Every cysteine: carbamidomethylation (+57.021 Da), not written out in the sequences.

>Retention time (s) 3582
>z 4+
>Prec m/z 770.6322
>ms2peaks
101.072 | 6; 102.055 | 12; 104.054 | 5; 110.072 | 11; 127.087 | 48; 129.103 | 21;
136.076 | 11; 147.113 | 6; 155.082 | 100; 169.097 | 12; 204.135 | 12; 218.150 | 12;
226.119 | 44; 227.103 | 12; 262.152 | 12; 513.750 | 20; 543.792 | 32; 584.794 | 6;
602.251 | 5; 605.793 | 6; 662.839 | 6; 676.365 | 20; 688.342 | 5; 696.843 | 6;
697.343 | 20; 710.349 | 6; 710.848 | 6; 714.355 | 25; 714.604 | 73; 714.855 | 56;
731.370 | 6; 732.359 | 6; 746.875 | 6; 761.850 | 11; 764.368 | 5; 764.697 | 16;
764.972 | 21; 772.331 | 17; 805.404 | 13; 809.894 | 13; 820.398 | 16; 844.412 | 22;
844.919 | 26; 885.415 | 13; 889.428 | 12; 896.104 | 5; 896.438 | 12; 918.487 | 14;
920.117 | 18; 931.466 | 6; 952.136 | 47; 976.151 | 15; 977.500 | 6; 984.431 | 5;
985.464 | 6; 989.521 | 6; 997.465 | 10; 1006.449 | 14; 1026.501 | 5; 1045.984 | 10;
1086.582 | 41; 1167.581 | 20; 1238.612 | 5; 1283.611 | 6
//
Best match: GPAPAGEQLRGATGEPEVM[+15.9949]EPALEGTGKEGK (strong, 90%)
Mods: oxidation on M19
Chemical formula: C129H211N37O48S
Calculated mass: 3078.4928 Da
Bond coverage: 13 of 30
Species: Homo sapiens
Precursor neutral mass: 3078.500 Da
Order taken from the database: G1-P2, P4-A5, G6-R10, G11-E15, P16-E17, V18-E20, G25-E29
Fragment assignments: 147.113 is y1; 204.135 is y2; 676.365 is y7; 805.404 is y8; 918.487 is y9; 989.521 is y10; 1086.582 is y11; 543.792 is y11++; 731.370 is y14++; 844.412 is y16++; 896.104 is y26+++; 952.136 is y28+++; 714.355 is y28++++; 155.082 is b2; 226.119 is b3; 977.500 is b10; 696.843 is b15++; 809.894 is b17++; 997.465 is b20++; 1045.984 is b21++; 129.103 is y1-H2O; 688.342 is b15-NH3++; 127.087 is a2; 169.097 is internal PA; 227.103 is internal EP; 602.251 is internal PEVM[+15.9949]E; 101.072 is Imm-Q; 102.055 is Imm-E; 104.054 is Imm-M; 714.604 is y28++++ isotope; 714.855 is y28++++ 2nd isotope; 844.919 is y16++ isotope; 896.438 is y26+++ isotope

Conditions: The sample is from Homo sapiens. Experimental condition: strain: K562; material: nuclear fraction; extract: total protein; method: nanoLC-MS/MS Q Exactive Plus, data-dependent. Digestion protease: trypsin. For these spectra the fragmentation method was HCD.